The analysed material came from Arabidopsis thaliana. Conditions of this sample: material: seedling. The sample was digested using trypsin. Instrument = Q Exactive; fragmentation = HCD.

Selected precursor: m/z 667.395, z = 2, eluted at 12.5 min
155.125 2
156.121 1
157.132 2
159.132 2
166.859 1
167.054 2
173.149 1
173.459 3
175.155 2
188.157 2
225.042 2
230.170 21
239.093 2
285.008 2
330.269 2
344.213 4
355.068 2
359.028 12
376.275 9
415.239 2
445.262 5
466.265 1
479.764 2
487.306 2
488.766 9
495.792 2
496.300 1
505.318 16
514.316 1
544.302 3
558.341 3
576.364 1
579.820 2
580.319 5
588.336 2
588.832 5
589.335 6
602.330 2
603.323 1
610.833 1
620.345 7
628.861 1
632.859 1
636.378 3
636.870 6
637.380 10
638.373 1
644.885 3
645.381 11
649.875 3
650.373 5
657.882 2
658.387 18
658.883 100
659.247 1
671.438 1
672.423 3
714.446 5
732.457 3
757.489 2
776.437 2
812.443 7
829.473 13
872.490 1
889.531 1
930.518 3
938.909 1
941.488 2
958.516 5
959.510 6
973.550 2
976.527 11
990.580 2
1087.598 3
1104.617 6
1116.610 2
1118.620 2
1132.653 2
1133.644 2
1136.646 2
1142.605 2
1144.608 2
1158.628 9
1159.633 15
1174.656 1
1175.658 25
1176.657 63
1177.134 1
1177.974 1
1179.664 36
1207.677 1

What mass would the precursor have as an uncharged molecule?
Take the m/z, subtract 1.00728, multiply what remains by 2, and you get 1332.775 Da.

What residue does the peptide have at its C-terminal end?
Lysine, written K.

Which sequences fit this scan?
(tmt)-NTIRDEK(tmt) [high, 99%]

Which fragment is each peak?
mz,ion
376.275,y1 +K(tmt)
505.318,y2 +E
620.345,y3 +D
889.531,y5 +IR
990.580,y6 +T
495.792,y6^2
344.213,b1 +(tmt)-N
445.262,b2 +T
558.341,b3 +I
714.446,b4 +R
829.473,b5 +D
415.239,b5^2
958.516,b6 +E
479.764,b6^2
487.306,y2-H2O
602.330,y3-H2O
603.323,y3-NH3
973.550,y6-NH3
812.443,b5-NH3
941.488,b6-NH3
930.518,a6
658.387,parent-H2O^2
658.883,parent-NH3^2
230.170,whole tag

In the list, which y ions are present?
y1, y2, y3, y5 and y6.